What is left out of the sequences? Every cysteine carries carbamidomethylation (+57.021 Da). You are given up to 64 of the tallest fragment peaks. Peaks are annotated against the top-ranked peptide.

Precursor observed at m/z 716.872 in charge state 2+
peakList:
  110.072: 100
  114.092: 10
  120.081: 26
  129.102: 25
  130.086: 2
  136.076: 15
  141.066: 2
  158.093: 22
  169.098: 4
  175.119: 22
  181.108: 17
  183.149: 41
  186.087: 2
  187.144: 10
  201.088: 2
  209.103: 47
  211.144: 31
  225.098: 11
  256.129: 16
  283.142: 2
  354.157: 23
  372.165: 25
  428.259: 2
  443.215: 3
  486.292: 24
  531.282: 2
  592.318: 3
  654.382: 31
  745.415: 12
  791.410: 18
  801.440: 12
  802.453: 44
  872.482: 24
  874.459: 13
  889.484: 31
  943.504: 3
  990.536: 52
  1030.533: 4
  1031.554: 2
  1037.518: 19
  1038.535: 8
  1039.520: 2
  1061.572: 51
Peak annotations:
175.119	y1
592.318	y5
802.453	y7
889.484	y8
990.536	y9
1061.572	y10
531.282	y10²⁺
372.165	b3
158.093	y1-NH3
354.157	b3-H2O
181.108	internal HA-CO
183.149	internal PI-CO
209.103	internal HA
211.144	internal PI
225.098	internal SH
110.072	imm. H
120.081	imm. F
Call: FSHATSPIGNVFR
Estimated probability: 99%
Formula: C65H97N19O18
Calculated mass: 1431.7259 Da
Matched intensity: 67%
Bonds covered: 6 of 12
Observed mass: 1431.729 Da
Order not shown by the fragments: F1-H3, P7-I8, G9-F12

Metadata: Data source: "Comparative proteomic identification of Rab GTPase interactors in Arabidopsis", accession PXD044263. The sample derives from Arabidopsis thaliana. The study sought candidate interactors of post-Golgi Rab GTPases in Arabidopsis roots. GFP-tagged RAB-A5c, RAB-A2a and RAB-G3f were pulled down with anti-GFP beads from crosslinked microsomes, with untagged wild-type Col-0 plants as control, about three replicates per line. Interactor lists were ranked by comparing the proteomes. Experimental condition: strain: Col-0; material: roots; treatment: naphthyl acetic acid; dose: 5 µM; time: 3 days after treatment (17 days growth); medium: 0.3x Murashige and Skoog, 1% sucrose, liquid; extract: anti-GFP co-immunoprecipitation of crosslinked microsomes. The protein sample was treated with trypsin for digestion. Acquisition instrument: Q Exactive.